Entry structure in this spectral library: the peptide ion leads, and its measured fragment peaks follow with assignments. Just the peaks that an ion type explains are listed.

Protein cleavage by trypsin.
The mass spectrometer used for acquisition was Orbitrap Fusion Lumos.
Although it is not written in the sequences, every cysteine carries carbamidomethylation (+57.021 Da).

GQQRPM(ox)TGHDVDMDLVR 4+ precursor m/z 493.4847
  moz=169.061, rel=179, label=b2-NH3
  moz=175.119, rel=265, label=y1
  moz=186.087, rel=170, label=b2
  moz=257.162, rel=53, label=y2-NH3
  moz=274.188, rel=196, label=y2
  moz=310.115, rel=45, label=int GHD
  moz=387.271, rel=477, label=y3
  moz=453.217, rel=79, label=b4-NH3
  moz=485.275, rel=62, label=y4-NH3
  moz=502.299, rel=519, label=y4
  moz=633.334, rel=539, label=y5
  moz=748.365, rel=1000, label=y6
  moz=847.434, rel=524, label=y7
  moz=872.411, rel=167, label=b8
  moz=962.461, rel=611, label=y8
  moz=1099.521, rel=124, label=y9
  moz=1107.470, rel=155, label=b10-NH3
  moz=1124.494, rel=123, label=b10
  moz=1274.591, rel=111, label=b12-CH4SO
  moz=1321.568, rel=185, label=b12-NH3
  moz=1338.585, rel=200, label=b12
  moz=1437.683, rel=118, label=y13-CH4SO
  moz=1721.838, rel=397, label=y15-CH4SO
  moz=1785.836, rel=503, label=y15
How sure: confident

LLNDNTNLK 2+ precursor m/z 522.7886
  moz=129.102, rel=69, label=y1-H2O
  moz=130.086, rel=31, label=y1-NH3
  moz=147.113, rel=75, label=y1
  moz=199.181, rel=580, label=a2
  moz=227.175, rel=118, label=b2
  moz=260.197, rel=60, label=y2
  moz=357.214, rel=36, label=y3-NH3
  moz=374.240, rel=78, label=y3
  moz=445.168, rel=46, label=int NDNT
  moz=475.287, rel=83, label=y4
  moz=572.303, rel=30, label=y5-NH3
  moz=687.329, rel=22, label=y6-NH3
  moz=704.355, rel=206, label=y6
  moz=800.392, rel=41, label=y7-H2O
  moz=801.373, rel=201, label=y7-NH3
  moz=818.402, rel=1000, label=y7
  moz=914.456, rel=76, label=y8-NH3
  moz=931.483, rel=276, label=y8
How sure: confident

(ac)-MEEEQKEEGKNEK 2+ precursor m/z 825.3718
  moz=146.063, rel=828, label=a1
  moz=174.058, rel=1000, label=b1
  moz=258.145, rel=501, label=y2-H2O
  moz=276.156, rel=463, label=y2
  moz=303.100, rel=983, label=b2
  moz=373.172, rel=413, label=y3-NH3
  moz=390.199, rel=412, label=y3
  moz=432.141, rel=690, label=b3
  moz=575.316, rel=816, label=y5
  moz=686.339, rel=723, label=y6-H2O
  moz=816.865, rel=483, label=p-NH3++
  moz=833.399, rel=958, label=y7
  moz=961.497, rel=749, label=y8
  moz=1072.521, rel=646, label=y9-NH3
How sure: confident

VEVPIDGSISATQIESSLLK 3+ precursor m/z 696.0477
  moz=183.149, rel=233, label=int PI-CO
  moz=197.128, rel=55, label=int VP
  moz=201.123, rel=392, label=a2
  moz=211.144, rel=91, label=int PI
  moz=215.138, rel=33, label=int IE-CO
  moz=229.118, rel=1000, label=b2
  moz=243.134, rel=42, label=int IE
  moz=260.197, rel=120, label=y2
  moz=270.145, rel=34, label=int SIS-H2O
  moz=288.156, rel=35, label=int SIS
  moz=326.172, rel=281, label=int EVP
  moz=328.187, rel=153, label=b3
  moz=353.182, rel=29, label=int QIE-H2O
  moz=371.192, rel=45, label=int QIE
  moz=373.280, rel=36, label=y3
  moz=383.193, rel=114, label=int PIDG
  moz=417.196, rel=68, label=int IESS
  moz=425.239, rel=42, label=b4
  moz=460.313, rel=97, label=y4
  moz=470.222, rel=140, label=int PIDGS
  moz=501.275, rel=48, label=y9-NH3++
  moz=538.322, rel=38, label=b5
  moz=547.345, rel=254, label=y5
  moz=676.386, rel=535, label=y6
  moz=710.371, rel=32, label=b7
  moz=779.395, rel=113, label=b8-H2O
  moz=789.471, rel=562, label=y7
  moz=797.404, rel=113, label=b8
  moz=879.979, rel=36, label=y17++
  moz=899.522, rel=71, label=y8-H2O
  moz=900.507, rel=190, label=y8-NH3
  moz=917.523, rel=195, label=y8
  moz=979.504, rel=61, label=b10-H2O
  moz=1000.565, rel=38, label=y9-H2O
  moz=1018.570, rel=386, label=y9
  moz=1071.596, rel=56, label=y10-H2O
  moz=1089.612, rel=173, label=y10
  moz=1158.629, rel=197, label=y11-H2O
  moz=1176.644, rel=408, label=y11
  moz=1289.736, rel=69, label=y12
  moz=1433.796, rel=36, label=y14
  moz=1530.802, rel=86, label=y15-H2O
  moz=1548.810, rel=135, label=y15
How sure: confident